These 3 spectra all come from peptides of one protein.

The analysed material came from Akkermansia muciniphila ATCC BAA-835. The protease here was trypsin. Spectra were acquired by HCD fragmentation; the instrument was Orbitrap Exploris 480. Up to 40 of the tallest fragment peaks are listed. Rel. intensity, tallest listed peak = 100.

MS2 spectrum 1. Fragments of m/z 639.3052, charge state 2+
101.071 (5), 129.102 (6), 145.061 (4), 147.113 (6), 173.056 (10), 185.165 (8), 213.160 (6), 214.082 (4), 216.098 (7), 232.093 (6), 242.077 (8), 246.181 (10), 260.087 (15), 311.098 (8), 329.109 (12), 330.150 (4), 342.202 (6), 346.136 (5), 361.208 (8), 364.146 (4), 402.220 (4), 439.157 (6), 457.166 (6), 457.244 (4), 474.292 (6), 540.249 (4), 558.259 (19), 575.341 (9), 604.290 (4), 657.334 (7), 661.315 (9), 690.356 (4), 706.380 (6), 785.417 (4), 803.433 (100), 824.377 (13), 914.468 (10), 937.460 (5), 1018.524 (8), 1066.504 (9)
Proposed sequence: DGSSQPMTLDVK (0.99)
Fragment assignments: y1 +K = 147.113; y2 +V = 246.181; y3 +D = 361.208; y4 +L = 474.292; y5 +T = 575.341; y6 +M = 706.380; y7 +P = 803.433; y7 2+ = 402.220; y9 +SQ = 1018.524; b2 +DG = 173.056; b3 +S = 260.087; y1-H2O = 129.102; y7-H2O = 785.417; y8-NH3 = 914.468; y8-H2O 2+ = 457.244; b3-H2O = 242.077; b4-H2O = 329.109; b5-H2O = 457.166; a2 = 145.061; a3 = 232.093; internal SQ = 216.098; internal PMT = 330.150; internal PMTLD = 558.259; immonium Q = 101.071
Apparently also in the isolation window: IVEIYGPESSGK (2+), giving b2 = 213.160; b3 = 342.202; y6 = 604.290; y7 = 661.315; y8 = 824.377; y9 = 937.460; y10 = 1066.504

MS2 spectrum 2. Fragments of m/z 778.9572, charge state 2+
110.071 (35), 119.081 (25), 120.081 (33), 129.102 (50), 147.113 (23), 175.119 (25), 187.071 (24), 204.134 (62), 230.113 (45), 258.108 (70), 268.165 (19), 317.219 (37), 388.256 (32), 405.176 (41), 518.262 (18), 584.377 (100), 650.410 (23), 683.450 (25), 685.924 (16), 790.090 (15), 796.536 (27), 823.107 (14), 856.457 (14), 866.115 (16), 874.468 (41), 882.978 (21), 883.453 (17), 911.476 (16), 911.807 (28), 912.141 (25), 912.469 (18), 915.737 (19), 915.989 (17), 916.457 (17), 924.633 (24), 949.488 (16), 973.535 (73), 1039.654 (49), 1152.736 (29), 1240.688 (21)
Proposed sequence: DAAFLDKLVPVALGK (0.99)
Fragment assignments: y1 +K = 147.113; y2 +G = 204.134; y3 +L = 317.219; y4 +A = 388.256; y6 +PV = 584.377; y7 +V = 683.450; y8 +L = 796.536; y9 +K = 924.633; y10 +D = 1039.654; y11 +L = 1152.736; y12 2+ +F = 650.410; y13 2+ +A = 685.924; b2 +DA = 187.071; b3 +A = 258.108; b4 +F = 405.176; b5 +L = 518.262; b8 +DKL = 874.468; b9 +V = 973.535; b12 +PVA = 1240.688; y1-H2O = 129.102; b8-H2O = 856.457; a3 = 230.113; internal PVA = 268.165; immonium F = 120.081

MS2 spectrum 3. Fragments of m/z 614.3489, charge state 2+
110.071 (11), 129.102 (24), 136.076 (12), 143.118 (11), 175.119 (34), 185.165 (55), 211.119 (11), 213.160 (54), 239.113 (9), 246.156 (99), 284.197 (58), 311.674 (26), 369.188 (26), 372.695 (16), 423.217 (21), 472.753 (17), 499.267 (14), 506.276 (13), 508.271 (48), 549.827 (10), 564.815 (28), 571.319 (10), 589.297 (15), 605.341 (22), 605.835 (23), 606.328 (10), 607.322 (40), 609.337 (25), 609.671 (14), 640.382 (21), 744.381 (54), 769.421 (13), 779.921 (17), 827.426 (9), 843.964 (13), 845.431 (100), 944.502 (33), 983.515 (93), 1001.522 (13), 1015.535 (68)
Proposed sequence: VLAVTHTMISR (0.99)
Fragment assignments: y1 +R = 175.119; y4 +MIS = 506.276; y5 +T = 607.322; y6 +H = 744.381; y6 2+ = 372.695; y7 +T = 845.431; y7 2+ = 423.217; y8 +V = 944.502; y8 2+ = 472.753; y9 +A = 1015.535; y9 2+ = 508.271; y10 2+ +L = 564.815; b2 +VL = 213.160; b3 +A = 284.197; y7-H2O = 827.426; y9-H2O 2+ = 499.267; a2 = 185.165; p-H2O 2+ = 605.341; p-NH3 2+ = 605.835; internal TH-CO = 211.119; internal TH = 239.113; immonium H = 110.071

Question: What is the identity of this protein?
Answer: Trypsin-like protein serine protease typically periplasmic contain C-terminal PDZ domain-like protein (Amuc_0670, B2UPX2).

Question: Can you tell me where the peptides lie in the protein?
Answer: DAAFLDKLVPVALGK (142-156), VLAVTHTMISR (237-247), DGSSQPMTLDVK (358-369).

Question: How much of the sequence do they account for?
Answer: Coverage = 38/526 residues = 7%.